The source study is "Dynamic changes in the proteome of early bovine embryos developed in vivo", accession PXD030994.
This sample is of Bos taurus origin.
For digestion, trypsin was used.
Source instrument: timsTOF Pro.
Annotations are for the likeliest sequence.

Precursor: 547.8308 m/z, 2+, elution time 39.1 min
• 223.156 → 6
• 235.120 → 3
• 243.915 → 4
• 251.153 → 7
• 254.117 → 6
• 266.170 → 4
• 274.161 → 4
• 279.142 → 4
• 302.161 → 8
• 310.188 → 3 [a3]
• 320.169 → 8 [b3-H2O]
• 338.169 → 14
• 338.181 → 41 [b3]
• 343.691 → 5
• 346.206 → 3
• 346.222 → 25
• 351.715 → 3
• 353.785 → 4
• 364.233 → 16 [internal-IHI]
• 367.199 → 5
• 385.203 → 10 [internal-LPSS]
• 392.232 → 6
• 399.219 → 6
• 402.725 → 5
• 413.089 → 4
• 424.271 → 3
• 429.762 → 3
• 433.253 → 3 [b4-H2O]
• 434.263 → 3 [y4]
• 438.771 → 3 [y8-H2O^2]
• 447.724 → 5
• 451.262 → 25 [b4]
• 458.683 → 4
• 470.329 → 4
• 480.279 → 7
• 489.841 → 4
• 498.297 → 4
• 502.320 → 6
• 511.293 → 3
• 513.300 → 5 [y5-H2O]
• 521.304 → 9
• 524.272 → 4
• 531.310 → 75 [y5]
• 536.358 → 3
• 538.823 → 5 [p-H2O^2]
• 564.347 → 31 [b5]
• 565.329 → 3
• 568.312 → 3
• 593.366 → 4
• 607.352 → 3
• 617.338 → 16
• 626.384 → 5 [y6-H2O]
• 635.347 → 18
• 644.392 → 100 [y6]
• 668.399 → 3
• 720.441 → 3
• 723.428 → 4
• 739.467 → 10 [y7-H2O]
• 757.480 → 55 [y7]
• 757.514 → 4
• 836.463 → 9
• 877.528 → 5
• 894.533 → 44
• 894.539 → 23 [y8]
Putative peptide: SIHILPSSIK (prob. 0.99)
PTMs: none
Monoisotopic mass: 1093.6495 Da
Error: -2.3 ppm
Cleavages seen: 5 of 9
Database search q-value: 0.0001
Protein: Leucine-rich repeat protein SHOC-2 (SHOC2, A6QLV3)
Protein's organism: Bos taurus
Stretches of unproven order: S1-I2, S7-K10